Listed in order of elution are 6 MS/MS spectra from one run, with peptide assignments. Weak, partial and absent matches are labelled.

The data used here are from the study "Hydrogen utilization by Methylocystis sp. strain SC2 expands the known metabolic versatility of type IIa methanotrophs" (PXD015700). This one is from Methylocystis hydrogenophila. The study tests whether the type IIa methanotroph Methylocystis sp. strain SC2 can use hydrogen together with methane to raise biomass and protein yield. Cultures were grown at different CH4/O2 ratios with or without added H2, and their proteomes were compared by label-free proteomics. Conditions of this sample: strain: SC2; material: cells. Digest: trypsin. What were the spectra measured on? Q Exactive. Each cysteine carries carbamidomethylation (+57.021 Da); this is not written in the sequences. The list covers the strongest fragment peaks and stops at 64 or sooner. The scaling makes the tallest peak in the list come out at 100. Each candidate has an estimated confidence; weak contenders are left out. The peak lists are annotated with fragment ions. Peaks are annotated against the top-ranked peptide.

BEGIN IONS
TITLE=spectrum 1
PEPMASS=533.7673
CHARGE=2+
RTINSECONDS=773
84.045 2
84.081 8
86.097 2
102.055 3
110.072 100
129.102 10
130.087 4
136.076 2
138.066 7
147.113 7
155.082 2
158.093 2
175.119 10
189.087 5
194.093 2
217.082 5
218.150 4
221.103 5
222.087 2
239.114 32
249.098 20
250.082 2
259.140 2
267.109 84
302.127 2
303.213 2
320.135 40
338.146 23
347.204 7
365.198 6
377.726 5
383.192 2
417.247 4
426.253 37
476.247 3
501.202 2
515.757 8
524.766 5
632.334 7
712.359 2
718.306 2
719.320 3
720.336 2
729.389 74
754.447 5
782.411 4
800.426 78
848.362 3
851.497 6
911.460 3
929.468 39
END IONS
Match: no confident match

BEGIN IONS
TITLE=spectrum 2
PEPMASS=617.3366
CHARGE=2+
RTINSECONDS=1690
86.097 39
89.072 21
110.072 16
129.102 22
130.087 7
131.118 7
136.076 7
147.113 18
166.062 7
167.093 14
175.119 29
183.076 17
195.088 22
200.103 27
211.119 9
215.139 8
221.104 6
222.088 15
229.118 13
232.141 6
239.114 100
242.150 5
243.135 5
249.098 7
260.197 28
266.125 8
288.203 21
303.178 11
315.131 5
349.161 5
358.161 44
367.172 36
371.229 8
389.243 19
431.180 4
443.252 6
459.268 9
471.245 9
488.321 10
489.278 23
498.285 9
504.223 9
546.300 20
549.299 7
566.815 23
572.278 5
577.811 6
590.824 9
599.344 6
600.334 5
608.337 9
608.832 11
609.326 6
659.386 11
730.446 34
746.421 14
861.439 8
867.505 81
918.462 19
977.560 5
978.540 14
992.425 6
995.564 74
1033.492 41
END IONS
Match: unknown
A peptide near this m/z would explain some peaks: AQDGDSLSGVAGR (2+), giving 175.119 y1 | 200.103 b2 | 232.141 y2 | 303.178 y3 | 315.131 b3 | 459.268 y5 | 546.300 y6 | 659.386 y7 | 746.421 y8 | 861.439 y9 | 918.462 y10 | 1033.492 y11

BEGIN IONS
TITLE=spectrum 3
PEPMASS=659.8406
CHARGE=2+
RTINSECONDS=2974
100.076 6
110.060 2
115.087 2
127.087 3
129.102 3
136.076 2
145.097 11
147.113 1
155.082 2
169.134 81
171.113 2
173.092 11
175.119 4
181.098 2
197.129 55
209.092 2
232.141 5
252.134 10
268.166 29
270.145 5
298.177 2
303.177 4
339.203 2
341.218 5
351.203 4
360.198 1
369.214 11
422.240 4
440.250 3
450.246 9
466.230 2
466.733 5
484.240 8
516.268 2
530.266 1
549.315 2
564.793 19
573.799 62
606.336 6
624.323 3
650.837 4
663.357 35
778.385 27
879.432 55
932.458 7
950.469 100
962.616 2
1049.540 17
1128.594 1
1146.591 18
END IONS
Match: no reliable match

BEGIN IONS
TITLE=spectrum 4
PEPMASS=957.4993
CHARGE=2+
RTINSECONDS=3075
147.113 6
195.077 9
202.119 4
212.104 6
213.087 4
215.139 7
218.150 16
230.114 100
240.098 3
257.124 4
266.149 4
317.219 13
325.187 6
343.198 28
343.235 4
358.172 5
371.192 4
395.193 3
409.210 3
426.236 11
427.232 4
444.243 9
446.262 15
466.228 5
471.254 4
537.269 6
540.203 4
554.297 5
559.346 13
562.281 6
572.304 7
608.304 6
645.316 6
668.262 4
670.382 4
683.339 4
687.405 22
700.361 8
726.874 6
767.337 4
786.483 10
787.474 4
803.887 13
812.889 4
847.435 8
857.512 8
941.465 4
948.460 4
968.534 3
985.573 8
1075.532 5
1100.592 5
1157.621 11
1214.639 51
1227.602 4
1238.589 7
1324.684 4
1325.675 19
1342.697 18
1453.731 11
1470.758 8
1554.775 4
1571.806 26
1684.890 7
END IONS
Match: none found

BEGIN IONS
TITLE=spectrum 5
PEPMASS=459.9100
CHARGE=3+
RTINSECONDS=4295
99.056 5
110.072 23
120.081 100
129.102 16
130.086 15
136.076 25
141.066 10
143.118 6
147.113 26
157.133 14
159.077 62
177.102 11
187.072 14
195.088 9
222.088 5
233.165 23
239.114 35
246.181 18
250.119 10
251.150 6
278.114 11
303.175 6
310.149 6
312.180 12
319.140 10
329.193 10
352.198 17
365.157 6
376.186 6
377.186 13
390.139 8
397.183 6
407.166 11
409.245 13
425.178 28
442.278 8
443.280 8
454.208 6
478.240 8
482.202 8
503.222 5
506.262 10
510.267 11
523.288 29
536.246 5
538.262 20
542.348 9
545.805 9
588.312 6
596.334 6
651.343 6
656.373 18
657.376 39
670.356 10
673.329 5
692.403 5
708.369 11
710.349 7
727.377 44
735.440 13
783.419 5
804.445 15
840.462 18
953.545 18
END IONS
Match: unknown

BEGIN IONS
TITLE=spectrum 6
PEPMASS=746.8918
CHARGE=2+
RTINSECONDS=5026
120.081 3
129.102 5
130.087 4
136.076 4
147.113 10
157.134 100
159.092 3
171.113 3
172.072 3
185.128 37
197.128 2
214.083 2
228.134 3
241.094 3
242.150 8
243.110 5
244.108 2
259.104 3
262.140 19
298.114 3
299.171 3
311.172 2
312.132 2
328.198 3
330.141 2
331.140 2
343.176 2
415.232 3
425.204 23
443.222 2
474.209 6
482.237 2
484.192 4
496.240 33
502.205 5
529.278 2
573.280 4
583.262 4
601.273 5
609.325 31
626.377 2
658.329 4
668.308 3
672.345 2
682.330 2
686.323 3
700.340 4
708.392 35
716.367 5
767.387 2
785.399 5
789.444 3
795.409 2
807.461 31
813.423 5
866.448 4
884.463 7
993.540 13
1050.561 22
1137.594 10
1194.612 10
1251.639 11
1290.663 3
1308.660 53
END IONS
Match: unknown